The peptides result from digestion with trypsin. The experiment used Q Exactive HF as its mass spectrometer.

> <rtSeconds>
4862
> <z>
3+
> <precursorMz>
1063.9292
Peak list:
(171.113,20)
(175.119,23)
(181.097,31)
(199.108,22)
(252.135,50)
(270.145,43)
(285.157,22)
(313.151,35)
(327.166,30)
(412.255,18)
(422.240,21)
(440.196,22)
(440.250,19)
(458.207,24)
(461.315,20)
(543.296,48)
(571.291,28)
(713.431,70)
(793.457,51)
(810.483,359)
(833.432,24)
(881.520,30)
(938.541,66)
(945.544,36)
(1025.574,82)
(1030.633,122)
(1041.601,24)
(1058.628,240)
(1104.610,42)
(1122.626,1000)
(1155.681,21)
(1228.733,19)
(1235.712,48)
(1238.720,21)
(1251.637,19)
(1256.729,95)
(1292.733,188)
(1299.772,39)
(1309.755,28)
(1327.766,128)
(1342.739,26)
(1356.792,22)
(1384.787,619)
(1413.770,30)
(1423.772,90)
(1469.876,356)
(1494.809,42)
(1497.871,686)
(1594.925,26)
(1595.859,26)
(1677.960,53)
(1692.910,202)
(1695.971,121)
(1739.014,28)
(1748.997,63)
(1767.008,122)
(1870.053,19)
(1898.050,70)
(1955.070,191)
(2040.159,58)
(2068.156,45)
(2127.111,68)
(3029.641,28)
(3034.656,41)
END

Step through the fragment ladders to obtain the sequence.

The precursor, m/z 1063.9292 with charge state 3+, has neutral mass 3188.766 Da.

y ladder from the C-terminus, baseline water + proton = 19.018:
y1 175.119: +156.101 = R
y ion 713.431: +538.312 = an unresolved gap
y ion 810.483: +97.052 = P
y ion 881.520: +71.037 = A
y ion 938.541: +57.021 = G
y ion 1025.574: +87.033 = S
y ion 1122.626: +97.052 = P
y ion 1235.712: +113.086 = L/I
y ion 1292.733: +57.021 = G
y ion 1423.772: +131.039 = M
y ion 1494.809: +71.037 = A
y ion 1595.859: +101.050 = T
y ion 1692.910: +97.051 = P
Final y -> MH+: 1496.86 = an unresolved gap

The b ions, taken from the N-terminus, build up from a proton (1.007):
b1 461.315: +460.308 = R with the terminal +304.21
b ion 945.544: +484.229 = an unresolved gap
b ion 1058.628: +113.084 = L/I
b ion 1155.681: +97.053 = P
b ion 1256.729: +101.048 = T
b ion 1327.766: +71.037 = A
b ion 1384.787: +57.021 = G
b ion 1497.871: +113.084 = L/I
b ion 1594.925: +97.054 = P
b ion 1695.971: +101.046 = T
b ion 1767.008: +71.037 = A
b ion 1898.050: +131.042 = M
b ion 1955.070: +57.020 = G
b ion 2068.156: +113.086 = L/I

What the steps support is [TMTpro]-R{484.229}LPTAGLPTAMGLPSGAP{538.312}R; they leave the rest open. Leu and Ile weigh the same, so both are written L.

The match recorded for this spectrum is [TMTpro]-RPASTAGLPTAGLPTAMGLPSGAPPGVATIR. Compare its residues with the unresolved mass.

- PASTAG: calculated 484.228, observed 484.229
- PGVATI: calculated 538.311, observed 538.312
The peptide's calculated mass is 3188.766 Da.

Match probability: 99%
Annotation: 1122.626 = y12, 1497.871 = b13, 1384.787 = b12, 810.483 = y8, 1469.876 = a13, 1058.628 = b8, 1692.910 = y18, 1955.070 = b18, 1292.733 = y14, 1327.766 = b11, 1767.008 = b16, 1030.633 = a8, 1695.971 = b15, 1256.729 = b10, 1423.772 = y15, 1025.574 = y11, 713.431 = y7, 1898.050 = b17, 938.541 = y10, 1748.997 = b16-H2O, 2040.159 = a19, 1677.960 = b15-H2O, 793.457 = y8-NH3, 252.135 = int(PPG), 1235.712 = y13, 2068.156 = b19, 270.145 = int(PTA), 1104.610 = y12-H2O, 1494.809 = y16, 1299.772 = a11, 945.544 = b7, 313.151 = int(PSGA), 181.097 = int(PT-H2O), 327.166 = int(PTAG), 881.520 = y9, 1309.755 = b11-H2O, 571.291 = int(PTAMGL), 1739.014 = a16, 1594.925 = b14, 1595.859 = y17, 458.207 = int(PTAMG), 1041.601 = b8-NH3, 175.119 = y1, 199.108 = int(PT), 1356.792 = a12, 1155.681 = b9, 422.240 = int(PPGVA), 1238.720 = b10-H2O, 461.315 = b1, 171.113 = int(GL), 440.250 = int(PTAGL), 1870.053 = a17, 1228.733 = a10